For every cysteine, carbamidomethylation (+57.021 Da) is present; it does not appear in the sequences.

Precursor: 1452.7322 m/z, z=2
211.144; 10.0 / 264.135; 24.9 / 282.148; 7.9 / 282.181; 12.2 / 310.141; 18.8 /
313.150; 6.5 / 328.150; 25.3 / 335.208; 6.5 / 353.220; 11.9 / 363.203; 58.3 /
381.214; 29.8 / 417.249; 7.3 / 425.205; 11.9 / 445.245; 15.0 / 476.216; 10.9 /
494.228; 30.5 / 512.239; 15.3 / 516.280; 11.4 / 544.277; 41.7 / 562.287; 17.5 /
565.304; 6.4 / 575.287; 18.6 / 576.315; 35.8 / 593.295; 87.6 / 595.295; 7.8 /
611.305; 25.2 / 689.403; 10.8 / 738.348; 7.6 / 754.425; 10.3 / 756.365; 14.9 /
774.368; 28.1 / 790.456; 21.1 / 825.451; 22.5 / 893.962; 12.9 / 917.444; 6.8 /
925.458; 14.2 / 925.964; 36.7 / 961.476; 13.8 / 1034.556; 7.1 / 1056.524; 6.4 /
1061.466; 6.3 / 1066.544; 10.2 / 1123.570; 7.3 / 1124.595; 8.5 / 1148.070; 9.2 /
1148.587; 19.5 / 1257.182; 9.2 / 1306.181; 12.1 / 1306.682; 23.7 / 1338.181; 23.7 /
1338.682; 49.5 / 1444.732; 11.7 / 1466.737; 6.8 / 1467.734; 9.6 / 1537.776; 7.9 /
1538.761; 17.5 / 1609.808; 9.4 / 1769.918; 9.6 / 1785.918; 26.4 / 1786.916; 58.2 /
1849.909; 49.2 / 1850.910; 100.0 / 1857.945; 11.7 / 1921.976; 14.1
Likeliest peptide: [Formyl]-TTPPSVYPLAPGSAAQTNSM[Oxidation]VTLGCLVK, 40%
Annotated peaks:
211.144; 10.0 PL internal / 264.135; 24.9 PPS-H2O internal / 282.148; 7.9 PPS internal / 282.181; 12.2 PLA internal / 310.141; 18.8 b3-H2O /
313.150; 6.5 APGS internal / 328.150; 25.3 b3 / 335.208; 6.5 ? / 353.220; 11.9 ? / 363.203; 58.3 ? /
381.214; 29.8 PPSV internal / 417.249; 7.3 ? / 425.205; 11.9 b4 / 445.245; 15.0 YPLA internal / 476.216; 10.9 ? /
494.228; 30.5 b5-H2O / 512.239; 15.3 b5 / 516.280; 11.4 ? / 544.277; 41.7 PPSVY internal / 562.287; 17.5 ? /
565.304; 6.4 ? / 575.287; 18.6 ? / 576.315; 35.8 y5 / 593.295; 87.6 b6-H2O / 595.295; 7.8 ? /
611.305; 25.2 b6 / 689.403; 10.8 y6 / 738.348; 7.6 ? / 754.425; 10.3 ? / 756.365; 14.9 b7-H2O /
774.368; 28.1 b7 / 790.456; 21.1 y7 / 825.451; 22.5 ? / 893.962; 12.9 ? / 917.444; 6.8 ? /
925.458; 14.2 y18 2+ / 925.964; 36.7 ? / 961.476; 13.8 ? / 1034.556; 7.1 ? / 1056.524; 6.4 ? /
1061.466; 6.3 ? / 1066.544; 10.2 ? / 1123.570; 7.3 ? / 1124.595; 8.5 ? / 1148.070; 9.2 ? /
1148.587; 19.5 ? / 1257.182; 9.2 ? / 1306.181; 12.1 ? / 1306.682; 23.7 ? / 1338.181; 23.7 ? /
1338.682; 49.5 y12 / 1444.732; 11.7 ? / 1466.737; 6.8 y13 / 1467.734; 9.6 y13 13C / 1537.776; 7.9 y14 /
1538.761; 17.5 ? / 1609.808; 9.4 ? / 1769.918; 9.6 ? / 1785.918; 26.4 y18-CH4SO / 1786.916; 58.2 ? /
1849.909; 49.2 y18 / 1850.910; 100.0 b19-H2O / 1857.945; 11.7 ? / 1921.976; 14.1 ?

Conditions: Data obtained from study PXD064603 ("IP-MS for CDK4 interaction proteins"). Organism: Homo sapiens. Experimental condition: strain: HEK-293T; material: cells; genotype: Flag-CDK4 overexpression; treatment: anti-Flag immunoprecipitation; time: 48 h after transfection; extract: Flag M2-agarose pull-down, SDS-PAGE. Protein digestion was performed with trypsin. Measured on Orbitrap Fusion Lumos (HCD).